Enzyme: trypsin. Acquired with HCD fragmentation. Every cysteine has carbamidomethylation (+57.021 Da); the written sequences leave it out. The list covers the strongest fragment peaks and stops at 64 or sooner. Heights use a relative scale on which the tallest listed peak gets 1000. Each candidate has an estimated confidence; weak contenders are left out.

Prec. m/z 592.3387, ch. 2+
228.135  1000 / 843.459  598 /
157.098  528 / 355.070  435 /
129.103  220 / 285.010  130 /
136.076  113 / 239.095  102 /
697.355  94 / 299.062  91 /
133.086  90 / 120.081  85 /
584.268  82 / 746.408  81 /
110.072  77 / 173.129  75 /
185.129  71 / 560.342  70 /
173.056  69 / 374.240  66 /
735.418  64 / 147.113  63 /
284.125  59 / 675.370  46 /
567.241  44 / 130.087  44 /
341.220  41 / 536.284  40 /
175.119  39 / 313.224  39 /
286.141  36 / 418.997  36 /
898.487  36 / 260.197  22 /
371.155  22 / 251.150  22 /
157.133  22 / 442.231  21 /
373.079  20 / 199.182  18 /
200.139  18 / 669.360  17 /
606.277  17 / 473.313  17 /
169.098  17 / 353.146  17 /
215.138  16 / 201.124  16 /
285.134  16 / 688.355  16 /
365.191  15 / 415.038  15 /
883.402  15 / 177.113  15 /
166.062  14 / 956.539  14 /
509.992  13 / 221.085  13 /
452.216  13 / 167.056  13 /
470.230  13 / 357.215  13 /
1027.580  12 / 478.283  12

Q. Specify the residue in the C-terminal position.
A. Lysine (K)

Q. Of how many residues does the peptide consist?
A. Residue count: 11.

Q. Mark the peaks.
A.
ion	m/z
y1	147.113
y2	260.197
y3	374.240
y4	473.313
y5	560.342
y6	675.370
y7	746.408
y8	843.459
y9	956.539
y10	1027.580
b1	157.098
b2	228.135
b3	341.220
y1-NH3	130.087
y3-NH3	357.215
y7-NH3 2+	365.191
a1	129.103
a2	200.139
a3	313.224
int(AL-CO)	157.133
int(PA)	169.098
int(AL)	185.129
int(PAD)	284.125
int(PADS)	371.155
int(PADSVN)	584.268

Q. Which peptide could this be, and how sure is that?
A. (carb)-LALPADSVNIK (99%)